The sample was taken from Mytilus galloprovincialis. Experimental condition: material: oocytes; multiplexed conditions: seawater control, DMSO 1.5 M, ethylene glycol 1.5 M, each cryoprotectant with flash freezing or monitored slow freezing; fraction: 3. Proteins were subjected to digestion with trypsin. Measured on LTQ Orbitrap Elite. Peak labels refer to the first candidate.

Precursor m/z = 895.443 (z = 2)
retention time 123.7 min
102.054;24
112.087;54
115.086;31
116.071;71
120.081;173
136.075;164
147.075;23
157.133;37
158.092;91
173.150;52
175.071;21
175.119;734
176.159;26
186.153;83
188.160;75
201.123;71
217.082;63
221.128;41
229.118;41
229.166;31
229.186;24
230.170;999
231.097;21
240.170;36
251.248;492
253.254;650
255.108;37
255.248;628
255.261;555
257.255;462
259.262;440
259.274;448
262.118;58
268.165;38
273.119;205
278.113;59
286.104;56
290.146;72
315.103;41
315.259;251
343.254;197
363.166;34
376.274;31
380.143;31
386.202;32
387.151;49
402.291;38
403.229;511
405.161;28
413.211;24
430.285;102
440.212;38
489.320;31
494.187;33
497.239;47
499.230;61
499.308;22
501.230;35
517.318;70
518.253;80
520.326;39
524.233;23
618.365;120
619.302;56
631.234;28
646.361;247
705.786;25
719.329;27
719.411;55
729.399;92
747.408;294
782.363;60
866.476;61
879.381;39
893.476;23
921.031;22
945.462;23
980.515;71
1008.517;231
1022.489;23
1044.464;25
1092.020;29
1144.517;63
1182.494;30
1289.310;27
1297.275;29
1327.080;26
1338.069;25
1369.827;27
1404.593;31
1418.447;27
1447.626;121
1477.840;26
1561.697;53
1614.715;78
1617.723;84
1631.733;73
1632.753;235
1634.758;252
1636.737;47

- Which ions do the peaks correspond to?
  230.170 → whole tag
175.119 → y1
403.229 → y3
747.408 → b5
315.259 → a1
646.361 → b4
1008.517 → b7
273.119 → y2-NH3
343.254 → b1
120.081 → immonium F
136.075 → immonium Y
1447.626 → y12
618.365 → a4
430.285 → b2
729.399 → b5-H2O
158.092 → y1-NH3
518.253 → y4
290.146 → y2
517.318 → b3
1144.517 → y9
782.363 → y6
619.302 → y5
719.411 → a5
112.087 → immonium R-NH3
879.381 → y7-NH3
402.291 → a2
501.230 → y4-NH3
363.166 → internal TFN
494.187 → internal NYTD
386.202 → y3-NH3
489.320 → a3
380.143 → internal YTD
405.161 → internal SSET
102.054 → immonium E
499.308 → b3-H2O

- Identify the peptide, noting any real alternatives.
  [+229.1629]-LSSETFNYTDIDR
Confidence: very strong, 99%

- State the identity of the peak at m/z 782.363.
  m/z 782.363 corresponds to y6, i.e. the last 6 residues (YTDIDR), charge 1+.

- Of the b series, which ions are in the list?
  b1, b2, b3, b4, b5 and b7.

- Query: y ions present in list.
  y1, y2, y3, y4, y5, y6, y9 and y12.